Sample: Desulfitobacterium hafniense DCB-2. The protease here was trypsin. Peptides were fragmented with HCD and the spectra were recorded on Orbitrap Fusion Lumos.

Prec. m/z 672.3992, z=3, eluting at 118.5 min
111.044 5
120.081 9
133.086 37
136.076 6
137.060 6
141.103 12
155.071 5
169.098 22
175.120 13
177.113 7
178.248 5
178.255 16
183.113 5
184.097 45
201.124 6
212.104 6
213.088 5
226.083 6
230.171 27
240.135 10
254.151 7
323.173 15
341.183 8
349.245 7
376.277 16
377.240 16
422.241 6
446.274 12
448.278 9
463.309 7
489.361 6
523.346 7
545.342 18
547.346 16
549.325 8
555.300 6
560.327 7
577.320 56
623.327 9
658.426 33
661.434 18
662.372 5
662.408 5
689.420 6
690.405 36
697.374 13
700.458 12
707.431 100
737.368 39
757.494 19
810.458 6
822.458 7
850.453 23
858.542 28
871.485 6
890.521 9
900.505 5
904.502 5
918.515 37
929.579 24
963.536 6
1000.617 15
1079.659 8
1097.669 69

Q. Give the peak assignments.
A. y11 1097.669 | b3 577.320 | b5 918.515 | b4 690.405 | y6 658.426 | y8 858.542 | cleaved tag 230.171 | y9 929.579 | internal PA 169.098 | y7 757.494 | y5 545.342 | b1 377.240 | y10 1000.617 | y1 175.120 | internal PA-CO 141.103 | y4 446.274 | internal PAA 240.135 | imm(F) 120.081 | b2 448.278 | a5 890.521 | internal PAAT 341.183 | a3 549.325 | y11-H2O 1079.659 | a1 349.245 | internal TV 201.124 | b5-H2O 900.505 | internal TV-H2O 183.113 | a4 662.408

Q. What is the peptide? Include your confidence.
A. [+229.1629]-FAELK[+100.0160]PAATVIVATVR
Probability: 90%

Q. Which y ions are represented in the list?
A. y1, y4, y5, y6, y7, y8, y9, y10 and y11.

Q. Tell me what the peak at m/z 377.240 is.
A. The ion b1 gives the peak at m/z 377.240; it corresponds to the first residue (F), charge 1+.

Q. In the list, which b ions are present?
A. b1, b2, b3, b4 and b5.